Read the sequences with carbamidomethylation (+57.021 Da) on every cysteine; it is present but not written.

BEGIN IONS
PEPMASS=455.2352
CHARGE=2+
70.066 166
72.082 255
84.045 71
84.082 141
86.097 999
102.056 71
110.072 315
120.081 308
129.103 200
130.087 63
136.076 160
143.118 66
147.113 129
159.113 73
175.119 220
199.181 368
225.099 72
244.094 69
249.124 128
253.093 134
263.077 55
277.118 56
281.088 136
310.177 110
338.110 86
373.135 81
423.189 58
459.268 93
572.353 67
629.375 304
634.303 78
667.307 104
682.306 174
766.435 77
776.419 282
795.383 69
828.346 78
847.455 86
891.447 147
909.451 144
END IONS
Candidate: (+27.99)-DHGLNVAR
Conf.: 0.85
Close rivals: anything else (0.15)
Molecular formula: C37H60N14O13; Calculated monoisotopic mass: 908.4464 Da; Share of listed intensity explained: 46%; Bonds covered: 5 of 7; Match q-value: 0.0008; Protein: Pyruvate kinase (SMACR_04927, A0A8S8ZME6); Species: Sordaria macrospora; Order not fixed by the main ion series: N5-A7
Identified fragments:
m/z 72.082: imm(V)
m/z 86.097: imm(L/I)
m/z 110.072: imm(H)
m/z 175.119: y1
m/z 253.093: a2
m/z 263.077: b2-H2O
m/z 281.088: b2
m/z 338.110: b3
m/z 459.268: y4
m/z 572.353: y5
m/z 629.375: y6
m/z 766.435: y7
m/z 909.451: p

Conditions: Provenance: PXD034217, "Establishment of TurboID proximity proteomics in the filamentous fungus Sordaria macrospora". The sample was prepared from Sordaria macrospora. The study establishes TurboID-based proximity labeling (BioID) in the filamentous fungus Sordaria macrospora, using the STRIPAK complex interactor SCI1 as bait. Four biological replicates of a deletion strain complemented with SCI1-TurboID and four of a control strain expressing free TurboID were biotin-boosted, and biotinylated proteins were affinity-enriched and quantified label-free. Sample conditions: material: mycelium; medium: Sordaria Westergaard's medium with 50 nM biotin and 40 mg/L arginine; time: 4 days growth; treatment: biotin boost 10 µM, 30 min; extract: biotin affinity purification (Strep-Tactin). The proteins had been digested by trypsin. The measurements were made on Q Exactive HF. Fragment m/z values are singly charged equivalents where a charge could be assigned, and as recorded otherwise.